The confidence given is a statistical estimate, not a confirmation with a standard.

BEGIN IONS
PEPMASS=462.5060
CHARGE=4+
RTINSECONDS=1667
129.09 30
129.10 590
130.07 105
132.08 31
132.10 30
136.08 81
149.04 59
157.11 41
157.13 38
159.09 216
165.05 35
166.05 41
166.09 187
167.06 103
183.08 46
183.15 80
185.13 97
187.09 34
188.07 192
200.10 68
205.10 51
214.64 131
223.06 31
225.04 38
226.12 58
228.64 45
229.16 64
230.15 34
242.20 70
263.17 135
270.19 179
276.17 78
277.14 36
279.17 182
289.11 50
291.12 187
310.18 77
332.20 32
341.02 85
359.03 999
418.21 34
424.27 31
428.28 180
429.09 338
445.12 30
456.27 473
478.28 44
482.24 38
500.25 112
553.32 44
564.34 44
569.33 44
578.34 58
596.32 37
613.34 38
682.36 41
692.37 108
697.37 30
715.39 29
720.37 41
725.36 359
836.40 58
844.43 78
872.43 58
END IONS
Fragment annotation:
  456.27 b3
  159.09 Imm-W
  428.28 a3
  270.19 b2
  500.25 internal EVRD
  136.08 Imm-Y
  310.18 y2
  242.20 a2
  228.64 b3^2
  682.36 y5
Sequence: RLWPIEVRDPQFKY
Conf.: 85%
Chemical formula: C88H131N23O21
Protein: Lipoprotein LPP20-like domain-containing protein (NITMOv2_3175, A0A0K2GFE9)
Location: 277-290
Organism: Nitrospira moscoviensis
Precursor neutral mass: 1845.995 Da

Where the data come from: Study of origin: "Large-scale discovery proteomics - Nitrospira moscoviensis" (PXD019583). Sample species: Nitrospira moscoviensis. Recorded for this sample: strain: M-1; genome: NZ_CP011801.1; material: cells; medium: NOB mineral salts medium with nitrite; setting: membrane bioreactor, steady state; extract: membrane protein fraction (DDM solubilised). The digest was prepared with chymotrypsin. The instrument in this experiment was Q Exactive.